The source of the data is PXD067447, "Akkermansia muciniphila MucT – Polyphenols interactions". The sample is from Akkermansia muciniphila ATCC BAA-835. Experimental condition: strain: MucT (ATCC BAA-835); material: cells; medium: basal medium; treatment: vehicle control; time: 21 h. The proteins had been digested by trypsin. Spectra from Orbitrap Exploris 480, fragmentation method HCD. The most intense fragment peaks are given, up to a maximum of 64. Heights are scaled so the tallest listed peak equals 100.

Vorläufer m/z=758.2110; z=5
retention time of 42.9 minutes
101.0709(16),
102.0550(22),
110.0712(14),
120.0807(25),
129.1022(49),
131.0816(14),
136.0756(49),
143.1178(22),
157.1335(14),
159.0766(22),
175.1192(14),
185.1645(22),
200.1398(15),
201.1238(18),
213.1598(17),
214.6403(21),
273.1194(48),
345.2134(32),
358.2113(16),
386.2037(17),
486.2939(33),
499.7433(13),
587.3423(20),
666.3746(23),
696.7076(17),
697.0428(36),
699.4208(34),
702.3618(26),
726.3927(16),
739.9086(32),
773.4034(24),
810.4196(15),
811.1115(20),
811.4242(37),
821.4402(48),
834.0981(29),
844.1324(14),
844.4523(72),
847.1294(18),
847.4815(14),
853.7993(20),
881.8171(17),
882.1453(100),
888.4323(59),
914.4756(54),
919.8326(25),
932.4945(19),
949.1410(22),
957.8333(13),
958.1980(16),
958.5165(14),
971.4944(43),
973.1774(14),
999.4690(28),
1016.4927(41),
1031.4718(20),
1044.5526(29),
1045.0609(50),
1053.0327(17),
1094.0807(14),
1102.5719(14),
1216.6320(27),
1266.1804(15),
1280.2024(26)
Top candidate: MNKVLIPTKLSDVAANTLKTAGYEVIQDADTPLEK (0.60)
Assignments: 101.0709 Q immonium, 102.0550 E immonium, 129.1022 y1-H2O, 136.0756 Y immonium, 358.2113 int. KTAG, 486.2939 y4, 499.7433 y9-H2O 2+, 587.3423 y5, 699.4208 b6, 702.3618 y6, 773.4034 y7, 853.7993 b24 3+, 888.4323 y8, 999.4690 y9-NH3, 1016.4927 y9, 1280.2024 b24 2+